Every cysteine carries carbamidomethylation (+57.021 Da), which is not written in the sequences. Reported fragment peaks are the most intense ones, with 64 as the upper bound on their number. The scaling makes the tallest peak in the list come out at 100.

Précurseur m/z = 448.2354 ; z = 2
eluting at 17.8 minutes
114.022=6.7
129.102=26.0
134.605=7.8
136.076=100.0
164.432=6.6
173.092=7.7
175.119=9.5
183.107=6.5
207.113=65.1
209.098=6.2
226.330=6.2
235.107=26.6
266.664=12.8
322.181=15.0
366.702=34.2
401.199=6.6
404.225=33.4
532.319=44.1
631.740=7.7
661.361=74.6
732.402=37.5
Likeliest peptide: YAEKQTR
Est. probability: 99%
Competing matches: nothing close
Modifications: none
Chemical formula: C38H62N12O13
Monoisotopic mass: 894.4559 Da
Mass error: +0.4 ppm
Explained intensity: 84%
Backbone bonds with an ion: 5 of 6
Species: Homo sapiens
Order taken from the database: Q5-T6
Identified fragments: 175.119 [y1], 404.225 [y3], 532.319 [y4], 266.664 [y4 2+], 661.361 [y5], 732.402 [y6], 366.702 [y6 2+], 235.107 [b2], 322.181 [y5-H2O 2+], 207.113 [a2], 136.076 [imm(Y)]

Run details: Organism(s): Homo sapiens. Sample conditions: run type: fraction series; material: kidney cortex biopsy, pooled; fraction: gel slice 18. The proteins had been digested by trypsin. Instrument | Q Exactive HF.